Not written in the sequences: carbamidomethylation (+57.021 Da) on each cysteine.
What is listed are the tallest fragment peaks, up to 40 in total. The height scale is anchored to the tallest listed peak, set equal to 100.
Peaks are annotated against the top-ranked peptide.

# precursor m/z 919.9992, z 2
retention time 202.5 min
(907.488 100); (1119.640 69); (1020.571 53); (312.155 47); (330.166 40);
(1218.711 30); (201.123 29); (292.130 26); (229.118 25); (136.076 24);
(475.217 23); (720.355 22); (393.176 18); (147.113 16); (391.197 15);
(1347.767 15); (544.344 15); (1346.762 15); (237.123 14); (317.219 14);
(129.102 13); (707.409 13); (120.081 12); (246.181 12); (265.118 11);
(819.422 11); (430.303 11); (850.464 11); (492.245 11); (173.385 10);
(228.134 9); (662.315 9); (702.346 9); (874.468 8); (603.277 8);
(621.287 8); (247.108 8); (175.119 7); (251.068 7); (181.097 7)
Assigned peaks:
y_1 +K 147.113
y_2 +V 246.181
y_3 +A 317.219
y_4 +L 430.303
y_5 +N 544.344
y_6 +Y 707.409
y_7 +E[Methyl] 850.464
y_8 +G 907.488
y_9 +L 1020.571
y_10 +V 1119.640
y_11 +V 1218.711
y_12 +Q 1346.762
b_2 +DL 229.118
b_3 +T 330.166
b_5 +YQ 621.287
b_6 +V 720.355
b_7 +V 819.422
y_1-H2O 129.102
b_3-H2O 312.155
b_4-H2O 475.217
b_5-H2O 603.277
b_6-H2O 702.346
a_2 201.123
int(QV) 228.134
int(TY-CO) 237.123
int(TY-H2O) 247.108
int(TY) 265.118
int(YQ) 292.130
int(YQV) 391.197
int(TYQ) 393.176
int(TYQV) 492.245
Imm-Y 136.076
y_12 isotope 1347.767
Rank 1: DLTYQVVLGE[Methyl]YNLAVK
ID confidence: 0.90
Modifications: methylation on E10
Elemental formula: C85H135N19O26
Calculated monoisotopic mass: 1837.9826 Da
Precursor mass error: +0.7 ppm
Observed mass: 1837.984 Da

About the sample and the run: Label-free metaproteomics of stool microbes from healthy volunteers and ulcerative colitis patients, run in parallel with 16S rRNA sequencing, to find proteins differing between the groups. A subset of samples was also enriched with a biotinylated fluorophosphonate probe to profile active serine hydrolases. Conditions of this sample: organism: human gut microbiota; material: fecal microbes (stool). Protein cleavage by trypsin. These are HCD spectra acquired on Orbitrap Fusion.